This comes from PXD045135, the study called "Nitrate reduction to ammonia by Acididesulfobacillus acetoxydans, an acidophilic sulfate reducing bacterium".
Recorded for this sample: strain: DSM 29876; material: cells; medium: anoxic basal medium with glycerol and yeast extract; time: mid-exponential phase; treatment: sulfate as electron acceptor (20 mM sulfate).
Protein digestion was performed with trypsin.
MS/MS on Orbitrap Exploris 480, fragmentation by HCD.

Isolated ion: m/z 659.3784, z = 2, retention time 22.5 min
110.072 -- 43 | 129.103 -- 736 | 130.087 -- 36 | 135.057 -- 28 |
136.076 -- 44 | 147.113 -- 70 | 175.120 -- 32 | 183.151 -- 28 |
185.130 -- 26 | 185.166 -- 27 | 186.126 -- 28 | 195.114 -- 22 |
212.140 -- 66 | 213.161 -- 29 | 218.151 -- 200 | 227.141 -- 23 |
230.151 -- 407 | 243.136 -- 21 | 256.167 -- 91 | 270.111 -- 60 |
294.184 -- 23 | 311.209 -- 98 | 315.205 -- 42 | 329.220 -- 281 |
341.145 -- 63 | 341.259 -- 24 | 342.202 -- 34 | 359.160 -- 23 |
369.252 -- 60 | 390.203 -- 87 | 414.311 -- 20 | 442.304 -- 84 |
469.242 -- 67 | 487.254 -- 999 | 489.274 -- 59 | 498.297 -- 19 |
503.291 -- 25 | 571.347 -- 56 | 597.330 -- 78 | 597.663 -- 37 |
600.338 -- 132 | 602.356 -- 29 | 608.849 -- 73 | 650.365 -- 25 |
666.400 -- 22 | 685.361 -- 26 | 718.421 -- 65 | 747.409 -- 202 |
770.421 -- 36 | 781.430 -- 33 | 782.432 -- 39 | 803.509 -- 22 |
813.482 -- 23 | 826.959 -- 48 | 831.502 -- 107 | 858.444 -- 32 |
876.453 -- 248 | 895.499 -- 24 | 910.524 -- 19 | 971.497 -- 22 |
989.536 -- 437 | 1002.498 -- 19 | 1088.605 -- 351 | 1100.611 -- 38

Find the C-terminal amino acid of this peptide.
K (lysine).

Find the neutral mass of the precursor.
1316.742 Da, which is the difference m/z − 1.00728 multiplied by 2.

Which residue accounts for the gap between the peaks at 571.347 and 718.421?
They sit 147.074 apart, and that matches phenylalanine (F) (residue mass 147.068).

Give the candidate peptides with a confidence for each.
{"TKVLEFIPGDAK": "very high"}

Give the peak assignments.
129.103,y1-H2O
130.087,y1-NH3
147.113,y1
185.166,internal VL-CO
212.140,b2-H2O
213.161,internal VL
218.151,y2
230.151,b2
243.136,internal LE
270.111,internal PGD
311.209,b3-H2O
329.220,b3
341.145,internal PGDA
341.259,internal KVL
342.202,internal VLE
390.203,y4
414.311,a4
442.304,b4
469.242,y5-H2O
487.254,y5
489.274,internal VLEF
503.291,internal LEFI
571.347,b5
600.338,y6
608.849,y11 2+
718.421,b6
747.409,y7
803.509,a7
831.502,b7
858.444,y8-H2O
876.453,y8
989.536,y9
1088.605,y10
1100.611,b10

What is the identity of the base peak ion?
Assignment for m/z 487.254: y5, i.e. the last 5 residues (PGDAK), charge 1+.

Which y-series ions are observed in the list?
y1, y2, y4, y5, y6, y7, y8, y9, y10 and y11.

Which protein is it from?
Electron transfer flavoprotein subunit alpha (DEACI_2542, A0A8S0WGG4), residues 296 to 307.